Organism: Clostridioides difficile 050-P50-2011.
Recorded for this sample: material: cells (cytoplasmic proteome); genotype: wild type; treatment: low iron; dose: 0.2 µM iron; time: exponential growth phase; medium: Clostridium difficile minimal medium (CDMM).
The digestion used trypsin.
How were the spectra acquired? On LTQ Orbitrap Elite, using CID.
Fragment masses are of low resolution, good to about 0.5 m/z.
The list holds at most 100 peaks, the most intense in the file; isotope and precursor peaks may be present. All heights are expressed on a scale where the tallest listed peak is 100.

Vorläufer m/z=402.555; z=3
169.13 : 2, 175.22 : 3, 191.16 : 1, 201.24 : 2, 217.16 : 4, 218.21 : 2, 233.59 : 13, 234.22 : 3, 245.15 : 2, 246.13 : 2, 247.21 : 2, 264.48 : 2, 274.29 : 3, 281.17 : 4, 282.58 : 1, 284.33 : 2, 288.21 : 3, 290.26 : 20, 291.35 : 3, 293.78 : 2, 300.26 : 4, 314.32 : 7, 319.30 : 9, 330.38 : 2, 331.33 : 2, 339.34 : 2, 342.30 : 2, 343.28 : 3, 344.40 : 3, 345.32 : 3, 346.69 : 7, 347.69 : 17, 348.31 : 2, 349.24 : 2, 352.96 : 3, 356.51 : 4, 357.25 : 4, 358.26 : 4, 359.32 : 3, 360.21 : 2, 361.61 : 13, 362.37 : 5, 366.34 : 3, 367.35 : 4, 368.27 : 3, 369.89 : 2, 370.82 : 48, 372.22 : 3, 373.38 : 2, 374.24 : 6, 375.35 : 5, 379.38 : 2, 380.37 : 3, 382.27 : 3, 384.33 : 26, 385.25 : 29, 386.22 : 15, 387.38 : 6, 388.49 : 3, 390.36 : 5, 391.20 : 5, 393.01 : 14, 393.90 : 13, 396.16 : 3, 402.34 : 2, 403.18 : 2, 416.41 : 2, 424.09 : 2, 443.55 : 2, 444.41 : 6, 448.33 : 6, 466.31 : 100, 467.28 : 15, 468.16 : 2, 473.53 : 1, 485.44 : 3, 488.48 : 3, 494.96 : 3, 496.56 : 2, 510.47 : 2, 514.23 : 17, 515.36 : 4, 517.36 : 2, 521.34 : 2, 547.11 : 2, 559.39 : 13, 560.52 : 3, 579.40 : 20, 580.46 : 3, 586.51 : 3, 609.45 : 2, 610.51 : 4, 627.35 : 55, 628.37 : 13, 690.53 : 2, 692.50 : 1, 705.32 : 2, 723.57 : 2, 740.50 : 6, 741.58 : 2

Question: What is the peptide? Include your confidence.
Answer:
1. VNQGDLLFTAK (confident)

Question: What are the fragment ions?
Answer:
466.31 → y4
627.35 → b6
370.82 → b7++
579.40 → y5
290.26 → y5++
514.23 → b5
467.28 → y4 13C
628.37 → b6 13C
233.59 → y4++
319.30 → y3
740.50 → b7
448.33 → y4-H2O
515.36 → b5 13C
580.46 → y5 13C
342.30 → b3
741.58 → b7 13C